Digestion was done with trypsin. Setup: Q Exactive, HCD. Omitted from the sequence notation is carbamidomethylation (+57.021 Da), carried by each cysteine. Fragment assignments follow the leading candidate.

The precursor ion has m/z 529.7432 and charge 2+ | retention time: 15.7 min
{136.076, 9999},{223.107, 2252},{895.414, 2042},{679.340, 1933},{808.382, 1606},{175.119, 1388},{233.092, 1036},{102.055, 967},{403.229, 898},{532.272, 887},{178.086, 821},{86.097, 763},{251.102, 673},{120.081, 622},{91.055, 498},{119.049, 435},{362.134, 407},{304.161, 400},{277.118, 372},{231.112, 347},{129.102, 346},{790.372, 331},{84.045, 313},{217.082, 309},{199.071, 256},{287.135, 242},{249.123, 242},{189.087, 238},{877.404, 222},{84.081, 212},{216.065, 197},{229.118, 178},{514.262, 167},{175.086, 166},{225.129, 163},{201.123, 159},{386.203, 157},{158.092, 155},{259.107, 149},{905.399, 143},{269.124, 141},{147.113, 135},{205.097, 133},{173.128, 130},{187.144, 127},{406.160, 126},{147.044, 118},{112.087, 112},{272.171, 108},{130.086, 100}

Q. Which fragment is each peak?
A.
mz,ion
175.119,y1
304.161,y2
403.229,y3
532.272,y4
679.340,y5
808.382,y6
895.414,y7
251.102,b2
158.092,y1-NH3
287.135,y2-NH3
386.203,y3-NH3
514.262,y4-H2O
790.372,y6-H2O
877.404,y7-H2O
233.092,b2-H2O
362.134,b3-H2O
223.107,a2
189.087,int. SE-CO
199.071,int. SE-H2O
201.123,int. EV-CO
217.082,int. SE
229.118,int. EV
249.123,int. EF-CO
259.107,int. EF-H2O
277.118,int. EF
406.160,int. EFE
84.045,immonium E-H2O
102.055,immonium E
112.087,immonium R-NH3
120.081,immonium F
136.076,immonium Y

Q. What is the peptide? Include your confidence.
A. YSEFEVER
P(correct): 99%

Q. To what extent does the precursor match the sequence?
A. m/z (calc) = 529.7431; error = +0.2 ppm.

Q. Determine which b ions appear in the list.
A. b2.

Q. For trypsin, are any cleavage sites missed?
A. Count: 0.